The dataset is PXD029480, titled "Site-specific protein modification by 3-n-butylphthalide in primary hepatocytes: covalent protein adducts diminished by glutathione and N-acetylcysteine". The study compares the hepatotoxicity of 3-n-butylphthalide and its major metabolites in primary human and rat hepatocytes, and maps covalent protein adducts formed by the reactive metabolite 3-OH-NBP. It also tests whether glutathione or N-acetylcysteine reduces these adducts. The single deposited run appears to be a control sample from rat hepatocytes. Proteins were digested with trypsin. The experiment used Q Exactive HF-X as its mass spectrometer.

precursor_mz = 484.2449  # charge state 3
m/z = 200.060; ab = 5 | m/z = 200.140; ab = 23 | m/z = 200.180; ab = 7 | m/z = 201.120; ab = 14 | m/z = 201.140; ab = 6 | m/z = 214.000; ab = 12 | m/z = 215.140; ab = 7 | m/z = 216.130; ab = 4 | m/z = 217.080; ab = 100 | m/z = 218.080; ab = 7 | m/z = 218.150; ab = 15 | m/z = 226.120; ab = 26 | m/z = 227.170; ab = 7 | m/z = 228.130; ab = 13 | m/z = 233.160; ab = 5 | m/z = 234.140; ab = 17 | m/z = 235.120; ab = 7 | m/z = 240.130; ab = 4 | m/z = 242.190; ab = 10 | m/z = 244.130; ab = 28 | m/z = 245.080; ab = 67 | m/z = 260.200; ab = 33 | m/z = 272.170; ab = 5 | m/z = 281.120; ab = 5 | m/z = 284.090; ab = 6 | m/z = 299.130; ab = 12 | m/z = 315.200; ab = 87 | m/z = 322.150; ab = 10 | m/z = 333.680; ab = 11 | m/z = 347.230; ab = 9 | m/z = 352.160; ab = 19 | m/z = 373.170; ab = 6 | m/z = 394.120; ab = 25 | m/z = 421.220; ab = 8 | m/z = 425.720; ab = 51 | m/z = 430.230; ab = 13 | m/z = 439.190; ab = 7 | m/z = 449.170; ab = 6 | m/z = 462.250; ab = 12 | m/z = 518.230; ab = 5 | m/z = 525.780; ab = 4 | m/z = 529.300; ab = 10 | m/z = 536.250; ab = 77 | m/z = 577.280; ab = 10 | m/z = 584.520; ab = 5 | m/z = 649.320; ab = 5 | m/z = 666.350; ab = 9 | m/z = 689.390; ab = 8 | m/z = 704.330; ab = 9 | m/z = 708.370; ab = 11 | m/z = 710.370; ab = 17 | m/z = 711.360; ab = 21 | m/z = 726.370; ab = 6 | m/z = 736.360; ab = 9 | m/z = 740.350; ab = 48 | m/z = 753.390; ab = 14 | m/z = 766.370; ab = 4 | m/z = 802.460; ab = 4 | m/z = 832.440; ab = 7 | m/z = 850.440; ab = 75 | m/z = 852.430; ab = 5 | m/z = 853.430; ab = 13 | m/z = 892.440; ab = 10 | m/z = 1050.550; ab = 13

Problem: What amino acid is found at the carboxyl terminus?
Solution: Lysine (K)

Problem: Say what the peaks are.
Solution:
218.150: y2 +AK
315.200: y3 +P
430.230: y4 +D
529.300: y5 +V
666.350: y6 +H
333.680: y6^2
753.390: y7 +S
850.440: y8 +P
425.720: y8^2
1050.550: y10 +SL
525.780: y10^2
245.080: b2 +DE
200.140: y2-H2O
201.120: y2-NH3
649.320: y6-NH3
736.360: y7-NH3
832.440: y8-H2O
284.090: b3-H2O
217.080: a2
226.120: int. GVS-H2O
244.130: int. GVS
322.150: int. PSH
352.160: int. HVD
373.170: int. EGVS
421.220: int. PSHV
439.190: int. SHVD

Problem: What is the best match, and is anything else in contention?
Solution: DEGVSLPSHVDPAK - confident

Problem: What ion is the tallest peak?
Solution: Assignment for m/z 217.080: a2, i.e. the first 2 residues (DE), charge 1+, minus CO.

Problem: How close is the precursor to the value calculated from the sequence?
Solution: theoretical_mz=484.2439; error=+2.0 ppm.

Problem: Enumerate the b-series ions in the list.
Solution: b2.

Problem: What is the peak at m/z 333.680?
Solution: m/z 333.680 is labelled y6^2, which refers to the last 6 residues (HVDPAK), charge 2+.